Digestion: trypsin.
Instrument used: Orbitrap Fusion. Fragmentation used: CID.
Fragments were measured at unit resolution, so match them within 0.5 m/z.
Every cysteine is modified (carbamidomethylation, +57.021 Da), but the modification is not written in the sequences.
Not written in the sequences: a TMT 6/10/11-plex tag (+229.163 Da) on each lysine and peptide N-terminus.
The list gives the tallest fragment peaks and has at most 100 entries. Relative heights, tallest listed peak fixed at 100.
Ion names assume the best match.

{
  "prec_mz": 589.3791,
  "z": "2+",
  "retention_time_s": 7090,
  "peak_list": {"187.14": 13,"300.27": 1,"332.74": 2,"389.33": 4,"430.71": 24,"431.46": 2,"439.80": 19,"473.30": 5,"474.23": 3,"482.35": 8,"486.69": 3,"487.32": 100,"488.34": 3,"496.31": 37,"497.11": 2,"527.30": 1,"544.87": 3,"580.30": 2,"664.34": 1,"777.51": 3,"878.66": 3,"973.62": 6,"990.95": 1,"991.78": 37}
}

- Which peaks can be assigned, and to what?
  y2 +PA 187.14; y3 +I 300.27; b4 664.34; b5 +I 777.51; b5^2 389.33; b6 +T 878.66; b6^2 439.80; b7 +I 991.78; b8^2 +P 544.87; b6-H2O^2 430.71; b7-H2O 973.62; b7-H2O^2 487.32; b7^2 or y5-H2O 496.31; p-H2O^2 580.30

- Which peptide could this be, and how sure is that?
  LLAHITIPA [high, 99%]

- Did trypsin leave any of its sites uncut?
  No.

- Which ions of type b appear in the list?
  b4, b5, b6, b7 and b8.

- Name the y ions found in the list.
  y2 and y3.

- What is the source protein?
  Histone H2A (PAPYR_10303, A0ABQ8U8Z0), residues 154 to 162; the same sequence is also encoded elsewhere (other genes: 1).